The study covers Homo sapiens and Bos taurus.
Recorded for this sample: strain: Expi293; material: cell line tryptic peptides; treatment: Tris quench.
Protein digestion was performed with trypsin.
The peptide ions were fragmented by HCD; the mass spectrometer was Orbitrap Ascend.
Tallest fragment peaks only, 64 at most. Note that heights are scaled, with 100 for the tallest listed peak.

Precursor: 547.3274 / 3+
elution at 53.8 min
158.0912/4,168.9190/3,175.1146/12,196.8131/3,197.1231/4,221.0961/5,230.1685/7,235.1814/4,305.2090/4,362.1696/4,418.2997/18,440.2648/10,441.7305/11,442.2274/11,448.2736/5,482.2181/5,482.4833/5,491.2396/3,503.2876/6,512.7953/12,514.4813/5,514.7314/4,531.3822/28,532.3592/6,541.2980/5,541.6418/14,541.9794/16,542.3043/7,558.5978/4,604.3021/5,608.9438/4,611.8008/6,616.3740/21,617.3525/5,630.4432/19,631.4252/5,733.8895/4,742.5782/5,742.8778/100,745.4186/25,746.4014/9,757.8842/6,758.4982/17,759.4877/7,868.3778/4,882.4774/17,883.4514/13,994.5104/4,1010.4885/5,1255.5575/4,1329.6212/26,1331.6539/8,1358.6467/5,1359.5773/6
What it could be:
- [+304.2071]-LLVQHEINTLR (99%)
Modifications: a TMTpro tag on the N-terminus | Formula: C67[13C]7H127N19[15N]2O20 | Calculated monoisotopic mass: 1638.9742 Da | Bonds covered: 7 of 10 | Order not fixed by the main ion series: N8-R11
Assignments:
158.0912/4 (y_1-17),168.9190/3 (unassigned),175.1146/12 (unassigned),196.8131/3 (unassigned),197.1231/4 (unassigned),221.0961/5 (unassigned),230.1685/7 (unassigned),235.1814/4 (unassigned),305.2090/4 (unassigned),362.1696/4 (unassigned),418.2997/18 (b_1),440.2648/10 (unassigned),441.7305/11 (unassigned),442.2274/11 (unassigned),448.2736/5 (unassigned),482.2181/5 (unassigned),482.4833/5 (unassigned),491.2396/3 (unassigned),503.2876/6 (y_4),512.7953/12 (unassigned),514.4813/5 (unassigned),514.7314/4 (unassigned),531.3822/28 (b_2),532.3592/6 (unassigned),541.2980/5 (unassigned),541.6418/14 (unassigned),541.9794/16 (unassigned),542.3043/7 (unassigned),558.5978/4 (unassigned),604.3021/5 (unassigned),608.9438/4 (unassigned),611.8008/6 (unassigned),616.3740/21 (y_5),617.3525/5 (unassigned),630.4432/19 (b_3),631.4252/5 (unassigned),733.8895/4 (unassigned),742.5782/5 (unassigned),742.8778/100 (unassigned),745.4186/25 (y_6),746.4014/9 (unassigned),757.8842/6 (unassigned),758.4982/17 (b_4),759.4877/7 (unassigned),868.3778/4 (unassigned),882.4774/17 (y_7),883.4514/13 (unassigned),994.5104/4 (unassigned),1010.4885/5 (unassigned),1255.5575/4 (unassigned),1329.6212/26 (unassigned),1331.6539/8 (unassigned),1358.6467/5 (unassigned),1359.5773/6 (unassigned)